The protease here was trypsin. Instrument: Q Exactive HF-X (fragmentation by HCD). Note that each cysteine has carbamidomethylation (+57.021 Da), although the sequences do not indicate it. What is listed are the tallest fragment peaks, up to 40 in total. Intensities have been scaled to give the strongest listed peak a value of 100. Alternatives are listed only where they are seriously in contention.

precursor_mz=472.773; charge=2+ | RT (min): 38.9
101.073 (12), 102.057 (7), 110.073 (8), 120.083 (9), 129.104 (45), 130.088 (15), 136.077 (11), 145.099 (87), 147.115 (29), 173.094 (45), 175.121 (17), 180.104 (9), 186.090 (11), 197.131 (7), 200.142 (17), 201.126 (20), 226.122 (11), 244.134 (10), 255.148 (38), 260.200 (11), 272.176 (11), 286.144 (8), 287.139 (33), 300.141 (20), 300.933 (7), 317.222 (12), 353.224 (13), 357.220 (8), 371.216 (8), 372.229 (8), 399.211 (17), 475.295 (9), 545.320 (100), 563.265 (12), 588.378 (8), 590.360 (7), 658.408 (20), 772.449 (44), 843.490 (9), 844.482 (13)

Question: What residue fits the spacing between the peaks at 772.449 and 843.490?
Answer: The gap is 71.041, which matches alanine (A), residue mass 71.037.

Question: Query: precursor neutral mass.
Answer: 943.531 Da, calculated as (m/z − 1.00728) × 2.

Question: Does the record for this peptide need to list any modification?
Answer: The answer is no.

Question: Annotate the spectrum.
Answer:
y1-H2O+ 129.104
y1-NH3+ 130.088
a2+ 145.099
y1+ 147.115
b2+ 173.094
int. AN 186.090
b3+ 287.139
int. PMA 300.141
y3+ 317.222
int. PMAV 399.211
y5+ 545.320
y6+ 658.408
y7+ 772.449
y8+ 843.490

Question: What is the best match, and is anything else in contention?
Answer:
- TANIPMAVK (99%)